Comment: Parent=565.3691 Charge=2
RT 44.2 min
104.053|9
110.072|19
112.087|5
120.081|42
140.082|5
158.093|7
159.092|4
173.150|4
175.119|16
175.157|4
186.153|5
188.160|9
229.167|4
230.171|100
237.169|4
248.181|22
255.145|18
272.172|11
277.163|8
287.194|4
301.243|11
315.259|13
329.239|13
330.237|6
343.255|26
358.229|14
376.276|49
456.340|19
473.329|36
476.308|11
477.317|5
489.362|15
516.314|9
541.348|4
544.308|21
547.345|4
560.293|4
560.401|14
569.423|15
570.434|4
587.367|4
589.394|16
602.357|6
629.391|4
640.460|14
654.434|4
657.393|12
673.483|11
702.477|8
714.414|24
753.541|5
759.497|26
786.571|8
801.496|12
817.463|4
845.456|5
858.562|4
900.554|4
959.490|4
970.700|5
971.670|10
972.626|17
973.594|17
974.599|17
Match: [+229.1629]-VFLLGVPR
Chance of being right: 0.99
Bond coverage: 7 of 7
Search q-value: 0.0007
Source protein: UDP-GlcNAc:betaGal beta-1,3-N-acetylglucosaminyltransferase 9 (B3GNT9, Q6UX72)
Species: Homo sapiens
Neutral mass: 1128.724 Da
Residues whose order the peaks leave open: none
Interpreted peaks: R-NH3 immonium (112.087); F immonium (120.081); y1-NH3 (158.093); y1 (175.119); intact tag (230.171); y2-NH3 (255.145); y2 (272.172); a1 (301.243); b1 (329.239); b2 (476.308); y5 (541.348); b3 (589.394); y6 (654.434); b4 (702.477); b5 (759.497); y7 (801.496); b6 (858.562)
Likely interfering peptide: [+229.1629]-GAWLGMNFNPK[+229.1629] (3+), giving b2 (358.229); y1 (376.276); y2 (473.329); b3 (544.308); b4 (657.393); b5 (714.414); b6 (845.456)

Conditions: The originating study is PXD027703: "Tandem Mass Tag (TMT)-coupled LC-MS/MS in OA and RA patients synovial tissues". Organism: Homo sapiens. The sample: run type: fraction series; material: synovial tissue; mixed groups: rheumatoid arthritis pools and osteoarthritis pools; extract: high pH reversed-phase peptide fraction. The proteins were cleaved with trypsin. Instrument = Q Exactive; fragmentation = HCD.